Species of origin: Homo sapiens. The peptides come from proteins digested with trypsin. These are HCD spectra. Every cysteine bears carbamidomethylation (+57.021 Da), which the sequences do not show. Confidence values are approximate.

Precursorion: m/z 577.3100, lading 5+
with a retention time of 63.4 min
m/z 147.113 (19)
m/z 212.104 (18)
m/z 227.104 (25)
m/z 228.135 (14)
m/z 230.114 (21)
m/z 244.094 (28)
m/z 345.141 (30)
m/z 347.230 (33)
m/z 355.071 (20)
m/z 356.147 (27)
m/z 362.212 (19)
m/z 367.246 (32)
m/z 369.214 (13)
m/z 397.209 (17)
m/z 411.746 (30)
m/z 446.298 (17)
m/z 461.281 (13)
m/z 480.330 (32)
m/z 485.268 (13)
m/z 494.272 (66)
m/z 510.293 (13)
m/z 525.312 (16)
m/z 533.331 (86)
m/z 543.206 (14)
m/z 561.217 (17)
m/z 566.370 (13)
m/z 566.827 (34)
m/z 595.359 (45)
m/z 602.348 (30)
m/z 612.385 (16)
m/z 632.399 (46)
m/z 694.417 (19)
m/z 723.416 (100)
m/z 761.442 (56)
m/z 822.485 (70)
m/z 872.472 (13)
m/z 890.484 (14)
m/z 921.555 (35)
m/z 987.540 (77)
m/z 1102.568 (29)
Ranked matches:
1. RPLIDQVVQTALSETQDPEEVSVTVK selected as M+1, probability 90%
Elemental formula: C124H209N33O45; Matched intensity: 89%; Protein match: Clathrin heavy chain 1 (CLTC, Q00610); Species: Homo sapiens; Measured neutral mass: 2881.514 Da (M+1 peak); Order taken from the database: R1-L3, T10-Q16, T24-V25
What each peak is: 147.11 -> y1, 212.10 -> int QT-H2O, 227.10 -> int PE, 228.14 -> int QV, 230.11 -> int QT, 244.09 -> int DQ, 345.14 -> int TQD, 347.23 -> y3, 356.15 -> int PEE, 362.21 -> b6++, 367.25 -> b3, 411.75 -> b7++, 446.30 -> y4, 461.28 -> b8++, 480.33 -> b4, 485.27 -> y9-H2O++, 494.27 -> y9++, 525.31 -> b9++, 533.33 -> y5, 566.83 -> b10-H2O++, 595.36 -> b5, 602.35 -> b11-H2O++, 632.40 -> y6, 723.42 -> b6, 761.44 -> y7, 822.49 -> b7, 872.47 -> y8-H2O, 890.48 -> y8, 921.56 -> b8, 987.54 -> y9, 1102.57 -> y10